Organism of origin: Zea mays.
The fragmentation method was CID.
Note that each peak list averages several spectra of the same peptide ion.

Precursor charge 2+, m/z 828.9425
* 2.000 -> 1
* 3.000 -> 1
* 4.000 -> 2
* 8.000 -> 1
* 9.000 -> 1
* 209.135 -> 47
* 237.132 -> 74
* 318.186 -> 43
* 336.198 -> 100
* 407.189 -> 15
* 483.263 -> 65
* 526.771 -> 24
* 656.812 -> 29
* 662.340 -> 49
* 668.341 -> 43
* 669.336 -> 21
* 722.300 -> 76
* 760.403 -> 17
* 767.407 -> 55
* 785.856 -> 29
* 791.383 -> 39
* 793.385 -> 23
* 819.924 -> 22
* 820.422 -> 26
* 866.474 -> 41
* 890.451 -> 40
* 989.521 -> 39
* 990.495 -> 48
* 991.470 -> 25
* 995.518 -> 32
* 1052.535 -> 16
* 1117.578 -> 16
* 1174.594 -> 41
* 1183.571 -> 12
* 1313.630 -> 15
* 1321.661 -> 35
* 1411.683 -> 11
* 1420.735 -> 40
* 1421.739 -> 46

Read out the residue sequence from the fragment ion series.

Converting the precursor at m/z 828.9425 (2+) to neutral mass gives 1655.870 Da.

From a start of water plus a proton (19.018), the y ions read from the C-terminal end:
y? 662.340: +643.322 = a stretch that the mass alone does not identify
y? 791.383: +129.043 = E
y? 890.451: +99.068 = V
y? 989.521: +99.070 = V
y? 1117.578: +128.057 = Q
y? 1174.594: +57.016 = G
y? 1321.661: +147.067 = F
y? 1420.735: +99.074 = V
From the final y ion to the whole peptide (MH+): 236.14 = a gap that may be H + V (this step gives no order)

b series, reading in from the N-terminus, initial value a proton (1.007):
b2 237.132: +236.125 = a gap that may be H + V (this step gives no order)
b3 336.198: +99.066 = V
b4 483.263: +147.065 = F
b6 668.341: +185.078 = a gap that may be A + N, or G + Q (this step gives no order)
b7 767.407: +99.066 = V
b8 866.474: +99.067 = V
b9 995.518: +129.044 = E
b10 1052.535: +57.017 = G
b11 1183.571: +131.036 = M
b13 1411.683: +228.112 = a gap that may be D + L/I, or E + V, or M + P (this step gives no order)
From the last b ion up to MH+ less water: 227.18 = a stretch that the mass alone does not identify

Sequence with mass gaps: {236.125}VFGQVVEGM{228.112}{227.18}.

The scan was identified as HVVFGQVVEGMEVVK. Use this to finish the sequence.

236.125 = HV (calculated 236.127)
228.112 = EV (calculated 228.111)
227.18 = VK (calculated 227.163)
The whole peptide comes to 1655.871 Da, against 1655.870 measured.

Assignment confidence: near certain, 99%
Fragment matches: 336.198 [b_3], 237.132 [b_2], 483.263 [b_4], 767.407 [b_7], 662.340 [y_6], 209.135 [a_2], 1421.739 [y_13 M+1], 318.186 [b_3-H2O], 668.341 [b_6], 866.474 [b_8], 1174.594 [y_11], 1420.735 [y_13], 890.451 [y_8], 989.521 [y_9], 791.383 [y_7], 1321.661 [y_12], 995.518 [b_9], 656.812 [b_12++], 820.422 [p-NH3++], 526.771 [b_10++], 819.924 [p-H2O++], 669.336 [b_6 M+1], 760.403 [y_14++], 1117.578 [y_10], 1052.535 [b_10], 1183.571 [b_11], 1411.683 [b_13]